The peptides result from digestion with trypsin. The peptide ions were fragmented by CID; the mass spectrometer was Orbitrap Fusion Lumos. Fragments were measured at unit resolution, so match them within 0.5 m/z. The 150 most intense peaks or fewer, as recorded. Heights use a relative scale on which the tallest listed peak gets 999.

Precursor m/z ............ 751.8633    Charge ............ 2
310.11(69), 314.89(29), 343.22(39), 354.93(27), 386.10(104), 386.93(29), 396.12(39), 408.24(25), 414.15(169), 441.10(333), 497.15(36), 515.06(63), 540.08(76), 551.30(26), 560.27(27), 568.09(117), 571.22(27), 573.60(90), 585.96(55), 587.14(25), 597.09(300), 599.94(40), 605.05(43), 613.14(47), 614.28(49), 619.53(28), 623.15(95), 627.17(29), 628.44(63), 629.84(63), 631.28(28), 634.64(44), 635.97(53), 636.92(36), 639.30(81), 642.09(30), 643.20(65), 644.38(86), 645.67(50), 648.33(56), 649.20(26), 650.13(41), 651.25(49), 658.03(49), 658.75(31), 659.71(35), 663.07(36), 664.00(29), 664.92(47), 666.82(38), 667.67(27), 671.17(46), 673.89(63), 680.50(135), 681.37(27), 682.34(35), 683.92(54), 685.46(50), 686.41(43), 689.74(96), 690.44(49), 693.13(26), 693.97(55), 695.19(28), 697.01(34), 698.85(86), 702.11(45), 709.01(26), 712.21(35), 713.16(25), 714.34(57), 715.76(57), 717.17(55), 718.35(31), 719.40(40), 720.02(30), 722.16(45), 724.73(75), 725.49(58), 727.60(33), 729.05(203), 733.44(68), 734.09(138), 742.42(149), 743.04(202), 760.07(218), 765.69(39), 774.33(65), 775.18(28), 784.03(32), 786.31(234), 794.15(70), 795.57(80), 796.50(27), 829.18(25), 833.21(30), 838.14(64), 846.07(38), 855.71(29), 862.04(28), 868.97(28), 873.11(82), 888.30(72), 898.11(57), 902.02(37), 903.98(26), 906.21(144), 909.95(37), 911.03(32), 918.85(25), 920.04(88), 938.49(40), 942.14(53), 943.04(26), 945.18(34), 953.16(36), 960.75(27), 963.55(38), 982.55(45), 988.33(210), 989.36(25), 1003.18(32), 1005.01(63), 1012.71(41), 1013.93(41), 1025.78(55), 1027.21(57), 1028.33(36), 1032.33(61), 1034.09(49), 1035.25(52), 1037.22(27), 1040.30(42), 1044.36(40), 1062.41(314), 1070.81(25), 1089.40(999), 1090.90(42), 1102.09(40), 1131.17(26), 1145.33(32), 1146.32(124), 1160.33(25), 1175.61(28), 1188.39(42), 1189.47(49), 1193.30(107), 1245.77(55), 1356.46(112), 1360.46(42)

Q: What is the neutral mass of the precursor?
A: Subtract 1.00728 from the m/z and multiply the result by 2: 1501.712 Da.

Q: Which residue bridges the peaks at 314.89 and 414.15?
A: gap=99.26; residue=valine (V); residue mass=99.07

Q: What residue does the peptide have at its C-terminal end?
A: K, lysine.

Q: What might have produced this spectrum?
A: AADGVTDLYGVMYK (0.99)

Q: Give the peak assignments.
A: y2 = 310.11, y3 = 441.10, y4 = 540.08, y5 = 597.09, y6 = 760.07, y7 = 873.11, y8 = 988.33, y9 = 1089.40, y11(2+) = 623.15, y12 = 1360.46, b4 = 314.89, b5 = 414.15, b6 = 515.06, b9 = 906.21, b11 = 1062.41, b12 = 1193.30, b13 = 1356.46, b5-18 = 396.12, b6-18 = 497.15, b9-18 = 888.30, b11-18 = 1044.36, a5 = 386.10, y8+i = 989.36

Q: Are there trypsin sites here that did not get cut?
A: Count: 0.

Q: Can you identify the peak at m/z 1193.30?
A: Peak at m/z 1193.30, assigned b12: the first 12 residues (AADGVTDLYGVM), charge 1+.

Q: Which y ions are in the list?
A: y2, y3, y4, y5, y6, y7, y8, y9, y11 and y12.

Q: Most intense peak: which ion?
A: The annotation at m/z 1089.40 is y9, which stands for the last 9 residues (TDLYGVMYK), charge 1+.